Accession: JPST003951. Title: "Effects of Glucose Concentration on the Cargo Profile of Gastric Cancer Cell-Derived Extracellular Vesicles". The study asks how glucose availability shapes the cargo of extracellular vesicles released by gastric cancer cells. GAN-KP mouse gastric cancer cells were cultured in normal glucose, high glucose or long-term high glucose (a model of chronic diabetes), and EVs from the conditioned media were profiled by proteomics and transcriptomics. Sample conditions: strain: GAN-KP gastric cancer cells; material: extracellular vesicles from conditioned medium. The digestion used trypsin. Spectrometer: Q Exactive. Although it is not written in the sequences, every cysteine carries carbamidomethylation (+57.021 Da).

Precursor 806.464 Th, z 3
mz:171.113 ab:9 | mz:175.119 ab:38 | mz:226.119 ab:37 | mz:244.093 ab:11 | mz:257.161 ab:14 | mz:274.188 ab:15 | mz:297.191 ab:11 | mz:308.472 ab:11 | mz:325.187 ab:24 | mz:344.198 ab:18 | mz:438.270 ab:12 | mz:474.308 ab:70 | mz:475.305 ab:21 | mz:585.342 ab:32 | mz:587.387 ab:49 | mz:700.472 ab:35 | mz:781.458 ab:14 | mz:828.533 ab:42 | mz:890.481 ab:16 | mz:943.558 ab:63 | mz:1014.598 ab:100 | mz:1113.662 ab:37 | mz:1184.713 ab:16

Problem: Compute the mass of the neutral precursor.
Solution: From (m/z − 1.00728) × 3 we get 2416.370 Da.

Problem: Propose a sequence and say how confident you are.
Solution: ASFPQVLFPVFAVADQLISIVR (99%)

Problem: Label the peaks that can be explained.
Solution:
171.113  int. AV
175.119  y1
226.119  int. PQ
244.093  int. DQ
257.161  y2-NH3
274.188  y2
325.187  int. PQV
344.198  int. FPV
438.270  int. PQVL
474.308  y4
585.342  int. PQVLF
587.387  y5
700.472  y6
828.533  y7
890.481  b8
943.558  y8
1014.598  y9
1113.662  y10
1184.713  y11

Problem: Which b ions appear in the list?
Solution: b8.